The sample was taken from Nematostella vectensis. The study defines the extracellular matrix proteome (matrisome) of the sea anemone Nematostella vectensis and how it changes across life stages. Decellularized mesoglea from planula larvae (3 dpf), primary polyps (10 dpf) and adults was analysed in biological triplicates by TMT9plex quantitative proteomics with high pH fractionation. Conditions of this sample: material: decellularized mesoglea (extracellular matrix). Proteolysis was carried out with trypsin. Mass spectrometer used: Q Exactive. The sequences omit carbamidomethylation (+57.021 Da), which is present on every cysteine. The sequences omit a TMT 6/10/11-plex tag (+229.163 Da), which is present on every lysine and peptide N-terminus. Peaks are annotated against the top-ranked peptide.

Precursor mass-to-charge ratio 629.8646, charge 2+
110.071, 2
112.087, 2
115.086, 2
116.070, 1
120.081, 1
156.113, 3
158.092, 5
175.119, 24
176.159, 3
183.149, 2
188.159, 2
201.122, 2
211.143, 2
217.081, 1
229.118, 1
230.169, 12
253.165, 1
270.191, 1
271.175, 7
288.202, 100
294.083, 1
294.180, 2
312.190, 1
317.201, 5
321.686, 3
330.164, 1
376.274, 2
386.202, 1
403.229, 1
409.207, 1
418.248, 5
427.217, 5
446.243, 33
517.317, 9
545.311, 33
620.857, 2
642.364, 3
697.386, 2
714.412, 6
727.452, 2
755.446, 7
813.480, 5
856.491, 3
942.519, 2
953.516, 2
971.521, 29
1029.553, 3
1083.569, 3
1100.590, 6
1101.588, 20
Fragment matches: 288.202 y2 | 446.243 b2 | 545.311 b3 | 971.521 b7 | 175.119 y1 | 230.169 cleaved tag | 517.317 a3 | 271.175 y2-NH3 | 755.446 b5 | 714.412 y6 | 418.248 a2 | 158.092 y1-NH3 | 427.217 internal PLTD | 317.201 b1 | 813.480 y7 | 856.491 b6 | 642.364 b4 | 211.143 internal PL | 112.087 imm R-NH3 | 953.516 b7-H2O | 727.452 a5 | 183.149 internal PL-CO | 942.519 y8 | 620.857 prec-H2O 2+ | 201.122 internal EV-CO | 294.180 internal PLT-H2O | 697.386 y6-NH3 | 217.081 internal TD | 403.229 y3 | 386.202 y3-NH3 | 270.191 y2-H2O | 312.190 internal PLT | 229.118 internal EV | 330.164 internal LTD
Peptide: SEVPLTDLR (confidence 0.99)
Molecular formula: C52[13C]4H96N13[15N]O18; Calculated monoisotopic mass: 1257.7132 Da; Bonds covered: 8 of 8; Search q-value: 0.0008; Observed mass: 1257.715 Da; Residues the ladder does not order: none